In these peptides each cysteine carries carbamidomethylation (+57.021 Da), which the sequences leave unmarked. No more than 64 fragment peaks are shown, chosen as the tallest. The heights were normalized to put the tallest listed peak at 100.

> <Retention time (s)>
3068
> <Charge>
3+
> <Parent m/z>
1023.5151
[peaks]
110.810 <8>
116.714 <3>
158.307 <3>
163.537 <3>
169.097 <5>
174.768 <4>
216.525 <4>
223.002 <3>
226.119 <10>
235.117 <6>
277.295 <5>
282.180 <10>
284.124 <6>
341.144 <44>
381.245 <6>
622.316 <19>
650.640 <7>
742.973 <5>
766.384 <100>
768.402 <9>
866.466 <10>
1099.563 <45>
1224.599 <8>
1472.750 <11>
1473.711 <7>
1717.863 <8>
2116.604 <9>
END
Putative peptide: PQDPAIVQSSLGSASASPFQPHVPYSPFR at M+1 [about even]
Observed mass: 3067.523 Da (M+1 peak)
Ions assigned: 169.10 = int PA, 226.12 = b2, 235.12 = int PH, 282.18 = int PAI, 284.12 = int DPA, 341.14 = b3, 381.25 = int PAIV, 622.32 = b6, 766.38 = y6, 1099.56 = y9

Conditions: The specimen is from Homo sapiens. These are HCD spectra.